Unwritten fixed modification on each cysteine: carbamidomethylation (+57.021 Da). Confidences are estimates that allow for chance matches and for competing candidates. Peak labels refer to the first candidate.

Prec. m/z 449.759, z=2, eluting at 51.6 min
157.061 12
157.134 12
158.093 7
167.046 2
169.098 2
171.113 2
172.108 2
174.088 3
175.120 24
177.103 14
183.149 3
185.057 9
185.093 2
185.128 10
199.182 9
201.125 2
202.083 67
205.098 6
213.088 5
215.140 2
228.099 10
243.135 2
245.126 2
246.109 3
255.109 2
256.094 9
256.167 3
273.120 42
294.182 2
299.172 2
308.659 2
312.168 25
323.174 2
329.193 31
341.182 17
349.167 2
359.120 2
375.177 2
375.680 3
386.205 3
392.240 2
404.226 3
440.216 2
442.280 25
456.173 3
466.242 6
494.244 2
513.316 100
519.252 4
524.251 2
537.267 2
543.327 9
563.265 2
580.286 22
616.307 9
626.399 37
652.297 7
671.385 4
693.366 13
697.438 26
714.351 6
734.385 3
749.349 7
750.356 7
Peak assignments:
  175.120 y1
  329.193 y3
  442.280 y4
  513.316 y5
  626.399 y6
  697.438 y7
  202.083 b2
  273.120 b3
  386.205 b4
  158.093 y1-NH3
  312.168 y3-NH3
  185.057 b2-NH3
  255.109 b3-H2O
  256.094 b3-NH3
  440.216 b5-NH3
  174.088 a2
  245.126 a3
  157.134 internal AL-CO
  185.128 internal AL
  256.167 internal ALA
  299.172 internal NAL
Candidates, best first:
#1 SNALALPGR (confidence 99%)
Mods: none
Calculated mass: 897.5032 Da
Intensity explained: 66%
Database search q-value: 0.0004
Protein match: NAD(P) transhydrogenase, mitochondrial (THAPSDRAFT_33859, B8C1J0)
Order not fixed by the main ion series: S1-N2, P7-G8

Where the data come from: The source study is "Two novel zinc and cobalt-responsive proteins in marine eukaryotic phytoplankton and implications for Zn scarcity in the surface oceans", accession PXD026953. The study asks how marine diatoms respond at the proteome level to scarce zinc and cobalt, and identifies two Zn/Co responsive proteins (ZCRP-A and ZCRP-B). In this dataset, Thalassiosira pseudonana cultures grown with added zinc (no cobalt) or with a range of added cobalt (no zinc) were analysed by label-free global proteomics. Recorded for this sample: organism: Thalassiosira pseudonana; strain: CCMP1335; material: whole cells; treatment: cobalt added (no zinc); time: log phase; medium: EDTA-buffered trace metal seawater medium. The proteins were cleaved with trypsin. Measured on Q Exactive.